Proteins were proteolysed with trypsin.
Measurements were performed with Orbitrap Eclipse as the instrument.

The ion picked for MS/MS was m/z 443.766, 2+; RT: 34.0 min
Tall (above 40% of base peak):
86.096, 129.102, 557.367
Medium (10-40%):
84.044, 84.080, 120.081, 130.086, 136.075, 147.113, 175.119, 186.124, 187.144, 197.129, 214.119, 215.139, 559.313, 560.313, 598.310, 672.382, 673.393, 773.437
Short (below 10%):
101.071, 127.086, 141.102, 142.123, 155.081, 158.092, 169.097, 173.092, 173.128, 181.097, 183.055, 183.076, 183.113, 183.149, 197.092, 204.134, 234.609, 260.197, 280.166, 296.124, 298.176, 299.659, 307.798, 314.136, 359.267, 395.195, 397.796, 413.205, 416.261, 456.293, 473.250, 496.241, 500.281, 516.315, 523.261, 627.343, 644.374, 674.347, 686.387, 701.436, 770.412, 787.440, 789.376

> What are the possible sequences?
ITDPTVLK
Confidence in the match: 99%
Other possibilities: none close

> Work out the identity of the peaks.
86.096 → Imm-L/I
129.102 → y(1)-H2O+
557.367 → y(5)+
187.144 → a(2)+
84.080 → Imm-K-NH3
672.382 → y(6)+
773.437 → y(7)+
147.113 → y(1)+
130.086 → y(1)-NH3+
215.139 → b(2)+
197.129 → b(2)-H2O+
280.166 → internal PTV-H2O
260.197 → y(2)+
314.136 → internal TDP
298.176 → internal PTV
296.124 → internal TDP-H2O
359.267 → y(3)+
627.343 → b(6)+
413.205 → internal DPTV

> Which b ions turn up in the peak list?
b2 and b6.

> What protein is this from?
FAD-binding domain-containing protein (KIW84_025148, A0A9D4YHF4, Pisum sativum), residues 269 to 276.

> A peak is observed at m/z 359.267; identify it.
You are looking at y(3)+ at m/z 359.267, which corresponds to the last 3 residues (VLK), charge 1+.